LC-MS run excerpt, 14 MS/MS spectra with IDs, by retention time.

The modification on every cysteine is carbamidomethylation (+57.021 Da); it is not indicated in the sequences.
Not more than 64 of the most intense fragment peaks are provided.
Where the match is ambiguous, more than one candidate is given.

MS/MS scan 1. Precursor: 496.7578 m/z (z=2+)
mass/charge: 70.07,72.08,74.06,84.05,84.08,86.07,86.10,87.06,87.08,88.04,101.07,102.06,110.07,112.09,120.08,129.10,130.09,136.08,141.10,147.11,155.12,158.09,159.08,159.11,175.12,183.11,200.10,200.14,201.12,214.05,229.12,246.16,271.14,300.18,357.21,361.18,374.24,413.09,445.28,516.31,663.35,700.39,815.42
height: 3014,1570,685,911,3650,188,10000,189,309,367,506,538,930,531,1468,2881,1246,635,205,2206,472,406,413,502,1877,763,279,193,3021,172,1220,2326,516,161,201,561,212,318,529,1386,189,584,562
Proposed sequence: LDTM(+15.99)AAQVK (99%)
Interpreted peaks: imm. V (72.08), imm. T (74.06), imm. Q-17 (84.05), imm. K-17 (84.08), imm. L/I (86.10), imm. D (88.04), imm. Q (101.07), y1-18 (129.10), y1-17 (130.09), y1 (147.11), int(AQ) (200.10), a2 (201.12), b2 (229.12), int(AAQ) (271.14), y3-17 (357.21), y3 (374.24), y4 (445.28), y5 (516.31), y6 (663.35), y8-64 (815.42)

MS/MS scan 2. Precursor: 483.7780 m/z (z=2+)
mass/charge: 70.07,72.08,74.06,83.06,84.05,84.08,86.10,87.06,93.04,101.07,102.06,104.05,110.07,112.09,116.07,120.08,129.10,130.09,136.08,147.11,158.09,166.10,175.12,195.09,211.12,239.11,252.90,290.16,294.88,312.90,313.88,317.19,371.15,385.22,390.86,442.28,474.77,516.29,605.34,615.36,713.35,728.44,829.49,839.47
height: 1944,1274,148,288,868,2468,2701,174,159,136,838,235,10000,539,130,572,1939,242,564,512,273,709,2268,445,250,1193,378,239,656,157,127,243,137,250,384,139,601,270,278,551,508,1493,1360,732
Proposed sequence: HTLVNNLR (99%)
Interpreted peaks: imm. V (72.08), imm. T (74.06), imm. L/I (86.10), imm. N (87.06), imm. H (110.07), imm. R-17 (112.09), y1-17 (158.09), y1 (175.12), a2 (211.12), b2 (239.11), y3-17 (385.22), p-18^2 (474.77), y4 (516.29), y5 (615.36), y6 (728.44), y7 (829.49)

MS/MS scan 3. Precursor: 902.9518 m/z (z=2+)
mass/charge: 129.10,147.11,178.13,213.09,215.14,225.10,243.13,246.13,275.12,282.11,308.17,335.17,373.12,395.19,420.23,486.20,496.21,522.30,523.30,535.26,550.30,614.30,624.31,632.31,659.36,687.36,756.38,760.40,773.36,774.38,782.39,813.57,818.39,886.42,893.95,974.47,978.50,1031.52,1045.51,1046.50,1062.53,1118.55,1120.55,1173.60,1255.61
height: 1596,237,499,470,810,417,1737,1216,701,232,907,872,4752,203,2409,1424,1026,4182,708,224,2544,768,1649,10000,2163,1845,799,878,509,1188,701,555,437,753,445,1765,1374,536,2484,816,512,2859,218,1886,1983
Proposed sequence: IELGHHSEAAKPDCIK (99%)
Interpreted peaks: y1-18 (129.10), y1 (147.11), int(PD) (213.09), a2 (215.14), int(HS) (225.10), b2 (243.13), int(HH) (275.12), int(LGH) (308.17), int(PDC) (373.12), y3 (420.23), int(PDCI) (486.20), a5 (522.30), y4 (535.26), b5 (550.30), y5-18 (614.30), y5 (632.31), a6 (659.36), b6 (687.36), b7-18 (756.38), y6 (760.40), b14^2 (773.36), b7 (774.38), p-18^2 (893.95), b9 (974.47), y9 (1031.52), b10 (1045.51), y10 (1118.55), b11 (1173.60), y11 (1255.61)

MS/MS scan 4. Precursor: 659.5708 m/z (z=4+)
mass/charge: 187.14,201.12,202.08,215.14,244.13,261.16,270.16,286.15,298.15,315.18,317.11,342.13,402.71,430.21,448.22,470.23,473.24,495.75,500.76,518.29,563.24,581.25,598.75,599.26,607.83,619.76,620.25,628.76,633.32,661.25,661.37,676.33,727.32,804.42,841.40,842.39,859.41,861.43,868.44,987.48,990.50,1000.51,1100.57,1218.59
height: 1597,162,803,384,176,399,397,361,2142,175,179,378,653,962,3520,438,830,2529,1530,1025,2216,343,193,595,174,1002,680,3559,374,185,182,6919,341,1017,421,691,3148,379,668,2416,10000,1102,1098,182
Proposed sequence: SSNSDLEADHKTHLLGAPEDKENK (90%)
Interpreted peaks: y2-17 (244.13), y2 (261.16), y7^2 (430.21), y4 (518.29), y5 (633.32), y7-18 (841.40), y7-17 (842.39), y7 (859.41), y9 (987.48), y10 (1100.57)

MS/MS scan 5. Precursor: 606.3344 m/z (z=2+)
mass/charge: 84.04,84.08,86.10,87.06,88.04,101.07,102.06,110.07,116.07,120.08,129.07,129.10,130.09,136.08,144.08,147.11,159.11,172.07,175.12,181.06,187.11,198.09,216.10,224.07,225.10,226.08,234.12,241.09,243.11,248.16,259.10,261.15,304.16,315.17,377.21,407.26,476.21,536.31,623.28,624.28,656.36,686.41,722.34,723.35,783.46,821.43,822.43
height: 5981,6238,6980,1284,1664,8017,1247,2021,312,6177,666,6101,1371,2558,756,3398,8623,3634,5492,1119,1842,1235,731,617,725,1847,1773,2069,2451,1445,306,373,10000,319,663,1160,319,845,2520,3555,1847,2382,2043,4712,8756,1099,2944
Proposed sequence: SVQNPPLVETK (99%)
Interpreted peaks: imm. E-18 (84.04), imm. K-17 (84.08), imm. L/I (86.10), imm. N (87.06), imm. Q (101.07), imm. E (102.06), y1-18 (129.10), y1-17 (130.09), y1 (147.11), a2 (159.11), b2 (187.11), y2 (248.16), b3 (315.17), y3 (377.21), int(PPLV) (407.26), int(PPLVE) (536.31), y6 (686.41), y7 (783.46)

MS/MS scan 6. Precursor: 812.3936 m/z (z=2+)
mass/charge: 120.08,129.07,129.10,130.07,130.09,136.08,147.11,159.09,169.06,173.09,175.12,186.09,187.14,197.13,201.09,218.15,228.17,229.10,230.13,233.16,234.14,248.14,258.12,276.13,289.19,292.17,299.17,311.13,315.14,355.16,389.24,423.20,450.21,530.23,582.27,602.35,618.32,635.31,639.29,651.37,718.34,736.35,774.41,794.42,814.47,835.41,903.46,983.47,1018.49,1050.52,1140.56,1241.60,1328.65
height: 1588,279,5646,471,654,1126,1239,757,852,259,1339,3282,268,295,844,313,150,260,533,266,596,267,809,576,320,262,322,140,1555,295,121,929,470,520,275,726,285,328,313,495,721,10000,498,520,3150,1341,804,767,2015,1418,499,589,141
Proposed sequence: WAGYKPVMSDAEAAK (90%)
Interpreted peaks: y1-18 (129.10), y1-17 (130.09), imm. Y (136.08), y1 (147.11), imm. W (159.09), y2 (218.15), a2 (230.13), b2 (258.12), y3 (289.19), b3 (315.14), y10 (1018.49)

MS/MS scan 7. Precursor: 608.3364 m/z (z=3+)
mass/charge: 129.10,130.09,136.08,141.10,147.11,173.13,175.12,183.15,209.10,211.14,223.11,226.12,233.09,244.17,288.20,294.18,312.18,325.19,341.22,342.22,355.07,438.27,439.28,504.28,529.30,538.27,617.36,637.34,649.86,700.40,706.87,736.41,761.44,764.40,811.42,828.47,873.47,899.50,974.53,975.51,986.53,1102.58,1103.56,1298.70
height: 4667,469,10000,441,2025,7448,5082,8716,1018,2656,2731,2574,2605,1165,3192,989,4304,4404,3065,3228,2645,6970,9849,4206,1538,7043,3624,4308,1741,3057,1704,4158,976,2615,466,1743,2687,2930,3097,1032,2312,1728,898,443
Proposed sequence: SIPINPVQTHVVPEHR (99%)
Interpreted peaks: a2 (173.13), y1 (175.12), y2 (312.18), int(PIN) (325.19), int(IPIN) (438.27), y4 (538.27), y5 (637.34), y11^2 (649.86), y12^2 (706.87), y6 (736.41), y7 (873.47), y8 (974.53), y9 (1102.58), y11 (1298.70)

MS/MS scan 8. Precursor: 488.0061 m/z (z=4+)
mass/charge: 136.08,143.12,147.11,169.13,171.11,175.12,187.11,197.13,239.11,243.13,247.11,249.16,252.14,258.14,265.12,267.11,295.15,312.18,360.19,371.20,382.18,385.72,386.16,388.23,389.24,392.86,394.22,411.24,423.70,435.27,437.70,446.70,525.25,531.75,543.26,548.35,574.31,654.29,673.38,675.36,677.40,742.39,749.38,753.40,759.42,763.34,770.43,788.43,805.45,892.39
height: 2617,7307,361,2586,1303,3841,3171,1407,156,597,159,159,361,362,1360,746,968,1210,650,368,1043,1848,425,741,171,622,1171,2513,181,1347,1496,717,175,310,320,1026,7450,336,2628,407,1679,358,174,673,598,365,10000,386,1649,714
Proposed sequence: GLEYIHEHTVPVYVHR (90%)
Interpreted peaks: imm. Y (136.08), a2 (143.12), int(VP-28) (169.13), b2 (171.11), y1 (175.12), int(VP) (197.13), int(HT) (239.11), int(LE) (243.13), int(HE) (267.11), y2-17 (295.15), y2 (312.18), int(PVY) (360.19), y6^2 (385.72), y3-17 (394.22), y3 (411.24), b9-18^2 (531.75), int(EYIH) (543.26), y4 (574.31), y5 (673.38), y6-17 (753.40), y6 (770.43)

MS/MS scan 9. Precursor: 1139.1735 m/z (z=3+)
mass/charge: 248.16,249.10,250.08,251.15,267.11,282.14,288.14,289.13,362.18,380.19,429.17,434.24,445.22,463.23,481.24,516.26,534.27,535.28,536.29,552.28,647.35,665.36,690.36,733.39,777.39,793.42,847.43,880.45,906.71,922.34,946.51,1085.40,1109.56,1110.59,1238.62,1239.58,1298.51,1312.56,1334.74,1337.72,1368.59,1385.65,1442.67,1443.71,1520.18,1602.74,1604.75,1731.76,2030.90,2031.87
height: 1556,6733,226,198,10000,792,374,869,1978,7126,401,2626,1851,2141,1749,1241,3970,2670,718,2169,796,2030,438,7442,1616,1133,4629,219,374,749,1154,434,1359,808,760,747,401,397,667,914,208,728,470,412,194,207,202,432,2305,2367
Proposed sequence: EHLTALQSGCCKPSDECGFEYVNPTTWTK (99%)
Interpreted peaks: y2 (248.16), b2-18 (249.10), int(HL) (251.15), b2 (267.11), int(TW) (288.14), int(CK) (289.13), b3-18 (362.18), b3 (380.19), int(PSDE) (429.17), y3 (434.24), b4-18 (463.23), b4 (481.24), b5-18 (534.27), y4 (535.28), b5 (552.28), b6-18 (647.35), b6 (665.36), y6 (733.39), b7 (793.42), y7 (847.43), b8 (880.45), y8 (946.51), y9 (1109.56), y10 (1238.62), b12-17 (1368.59), b12 (1385.65), y12 (1442.67), y13 (1602.74), y14 (1731.76), y17 (2030.90)

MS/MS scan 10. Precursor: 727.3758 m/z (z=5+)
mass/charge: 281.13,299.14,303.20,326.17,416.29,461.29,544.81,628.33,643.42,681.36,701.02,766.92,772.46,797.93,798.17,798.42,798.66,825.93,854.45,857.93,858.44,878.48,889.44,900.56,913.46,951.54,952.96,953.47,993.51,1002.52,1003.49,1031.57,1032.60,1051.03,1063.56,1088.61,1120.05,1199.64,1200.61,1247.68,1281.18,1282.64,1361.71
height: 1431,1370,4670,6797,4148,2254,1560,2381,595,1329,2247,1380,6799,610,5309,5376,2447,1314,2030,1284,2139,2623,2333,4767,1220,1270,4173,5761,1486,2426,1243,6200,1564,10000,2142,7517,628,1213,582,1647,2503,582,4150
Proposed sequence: NTTQPLDSSKPLLHPVEEDGINSEMKENILGVK (90%)
Interpreted peaks: b3-18 (299.14), y3 (303.20), int(PLD) (326.17), y4 (416.29), int(PLLH) (461.29), int(PLDSSK) (628.33), y6 (643.42), y12^2 (681.36), y19^3 (701.02), b14^2 (766.92), y7 (772.46), y23^3 (854.45), y8 (900.56), y17^2 (952.96), y17^2 isotope (953.47), y27^3 (993.51), y18^2 (1002.52), y19^2 (1051.03), y29^3 (1063.56), y11 (1247.68), y23^2 (1281.18), y12 (1361.71)

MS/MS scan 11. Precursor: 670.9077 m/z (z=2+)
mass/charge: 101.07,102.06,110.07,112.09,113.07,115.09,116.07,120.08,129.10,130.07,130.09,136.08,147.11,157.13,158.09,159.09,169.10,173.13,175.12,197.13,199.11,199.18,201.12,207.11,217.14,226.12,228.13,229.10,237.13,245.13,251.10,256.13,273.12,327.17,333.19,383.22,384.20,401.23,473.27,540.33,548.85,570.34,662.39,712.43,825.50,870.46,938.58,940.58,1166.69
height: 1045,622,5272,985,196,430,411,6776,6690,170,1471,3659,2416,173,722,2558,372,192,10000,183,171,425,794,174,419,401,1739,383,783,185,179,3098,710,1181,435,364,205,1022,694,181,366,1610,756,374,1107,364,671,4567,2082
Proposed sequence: FPRPTILLLDR (90%); FPRPTILIIDR (10%)
I/L variants: identical fragment masses.
Interpreted peaks (best match): imm. R-17 (112.09), imm. F (120.08), y1-17 (158.09), y1 (175.12), int(PT) (199.11), a2 (217.14), b2 (245.13), y2-17 (273.12), b3-18 (383.22), b3-17 (384.20), b3 (401.23), y9-17^2 (540.33), y9^2 (548.85), p-17^2 (662.39), b7 (825.50), b8 (938.58), y8 (940.58), b10 (1166.69)

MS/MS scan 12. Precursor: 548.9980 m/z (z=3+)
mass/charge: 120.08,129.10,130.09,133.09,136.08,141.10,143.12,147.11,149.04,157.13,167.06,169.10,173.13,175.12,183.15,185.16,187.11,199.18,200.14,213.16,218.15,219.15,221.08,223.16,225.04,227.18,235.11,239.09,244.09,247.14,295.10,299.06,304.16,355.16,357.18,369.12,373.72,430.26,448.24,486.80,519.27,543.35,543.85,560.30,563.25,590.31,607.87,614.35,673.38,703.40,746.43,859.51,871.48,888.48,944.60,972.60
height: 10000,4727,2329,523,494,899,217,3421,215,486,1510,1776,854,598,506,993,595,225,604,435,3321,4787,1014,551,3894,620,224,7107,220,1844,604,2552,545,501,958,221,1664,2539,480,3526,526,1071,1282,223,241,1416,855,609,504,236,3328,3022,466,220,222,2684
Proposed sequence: HIRPLELLLENVAK (99%)
Interpreted peaks: y1-18 (129.10), y1-17 (130.09), y1 (147.11), y2-18 (200.14), y2 (218.15), a2 (223.16), int(LEN) (357.18), b6^2 (373.72), b7^2 (430.26), b8^2 (486.80), b9^2 (543.35), b9^2 isotope (543.85), y5 (560.30), b10^2 (607.87), y6 (673.38), b6 (746.43), b7 (859.51), a8 (944.60), b8 (972.60)

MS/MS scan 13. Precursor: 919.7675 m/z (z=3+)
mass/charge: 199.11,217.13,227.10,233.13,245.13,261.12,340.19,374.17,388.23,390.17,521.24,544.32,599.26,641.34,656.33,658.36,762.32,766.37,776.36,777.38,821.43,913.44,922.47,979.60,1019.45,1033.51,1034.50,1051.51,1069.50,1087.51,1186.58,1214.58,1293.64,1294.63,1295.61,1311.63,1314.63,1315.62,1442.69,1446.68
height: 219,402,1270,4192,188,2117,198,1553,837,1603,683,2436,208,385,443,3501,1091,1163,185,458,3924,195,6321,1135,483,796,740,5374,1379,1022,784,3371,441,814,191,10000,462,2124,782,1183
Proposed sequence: KTYPFEFSSVEMPYETYNGVNVR (99%)
Interpreted peaks: int(PF-28) (217.13), int(YP-28) (233.13), int(PF) (245.13), int(YP) (261.12), int(PFE) (374.17), y3 (388.23), int(PYE) (390.17), int(PFEF) (521.24), y5 (544.32), y6-17 (641.34), y11^2 (656.33), y6 (658.36), b6 (766.37), y7 (821.43), b7 (913.44), y8 (922.47), y9-18 (1033.51), y9-17 (1034.50), y9 (1051.51), b9-18 (1069.50), b9 (1087.51), b10 (1186.58), y10 (1214.58), y11-18 (1293.64), y11 (1311.63), b11 (1315.62), y12 (1442.69), b12 (1446.68)

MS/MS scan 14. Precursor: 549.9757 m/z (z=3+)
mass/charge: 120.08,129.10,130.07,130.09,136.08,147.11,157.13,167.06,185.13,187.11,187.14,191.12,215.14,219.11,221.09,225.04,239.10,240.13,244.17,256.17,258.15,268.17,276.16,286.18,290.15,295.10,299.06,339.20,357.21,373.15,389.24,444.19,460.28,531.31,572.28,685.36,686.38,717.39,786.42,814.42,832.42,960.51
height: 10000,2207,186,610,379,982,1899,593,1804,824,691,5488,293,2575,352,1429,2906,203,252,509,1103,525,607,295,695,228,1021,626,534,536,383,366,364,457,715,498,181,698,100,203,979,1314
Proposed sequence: AFALATIKDWAALEK (99%)
Interpreted peaks: imm. F (120.08), y1-18 (129.10), y1-17 (130.09), y1 (147.11), int(AL-28) (157.13), int(AL) (185.13), int(TI-28) (187.14), a2 (191.12), int(TI) (215.14), b2 (219.11), int(ALA) (256.17), y2-18 (258.15), int(LAT-18) (268.17), y2 (276.16), int(LAT) (286.18), b3 (290.15), int(IKD) (357.21), int(DWA) (373.15), y3 (389.24), int(DWAA) (444.19), y4 (460.28), y5 (531.31), y6 (717.39), y7-18 (814.42), y7 (832.42), y8 (960.51)

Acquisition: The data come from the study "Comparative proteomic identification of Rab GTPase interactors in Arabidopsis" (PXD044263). Sample source (organism): Arabidopsis thaliana. Conditions of this sample: strain: Col-0; material: roots; treatment: naphthyl acetic acid; dose: 5 µM; time: 3 days after treatment (17 days growth); medium: 0.3x Murashige and Skoog, 1% sucrose, liquid; extract: anti-GFP co-immunoprecipitation of crosslinked microsomes. The digestion used trypsin. Mass spectrometer used: Q Exactive.